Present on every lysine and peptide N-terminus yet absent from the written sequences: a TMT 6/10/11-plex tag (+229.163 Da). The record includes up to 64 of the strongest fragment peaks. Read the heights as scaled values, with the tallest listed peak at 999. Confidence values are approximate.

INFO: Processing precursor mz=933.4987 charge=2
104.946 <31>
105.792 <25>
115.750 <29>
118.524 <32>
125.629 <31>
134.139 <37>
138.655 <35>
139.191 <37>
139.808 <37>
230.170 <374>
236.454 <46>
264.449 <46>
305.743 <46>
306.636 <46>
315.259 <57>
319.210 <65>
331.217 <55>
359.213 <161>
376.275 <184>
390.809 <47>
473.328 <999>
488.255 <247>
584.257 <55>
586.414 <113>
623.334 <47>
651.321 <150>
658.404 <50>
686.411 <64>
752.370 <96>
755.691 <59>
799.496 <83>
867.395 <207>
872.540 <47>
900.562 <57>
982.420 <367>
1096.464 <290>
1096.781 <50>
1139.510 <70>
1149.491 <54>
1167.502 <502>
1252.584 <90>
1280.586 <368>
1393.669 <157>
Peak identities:
230.170: tag ion
331.217: a1
359.213: b1
376.275: y1
473.328: y2
488.255: b2
586.414: y3
651.321: b3
752.370: b4
867.395: b5
982.420: b6
1096.464: b7
1139.510: a8
1149.491: b8-H2O
1167.502: b8
1252.584: a9
1280.586: b9
1393.669: b10
Candidate: EEYTDDNALIPK
Confidence: firm, 99%
Modifications: only the fixed ones
Formula: C77[13C]8H134N16[15N]2O28
Calculated mass: 1864.9824 Da
Error: +0.2 ppm
Share of listed intensity explained: 79%
Bond coverage: 11 of 11
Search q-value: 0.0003
Order taken from the database: none

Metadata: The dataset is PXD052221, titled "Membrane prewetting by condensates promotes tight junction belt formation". This sample is of Canis lupus familiaris origin. Conditions of this sample: strain: MDCK-II. Digestion protease: trypsin. Instrument of acquisition: Orbitrap Fusion Lumos.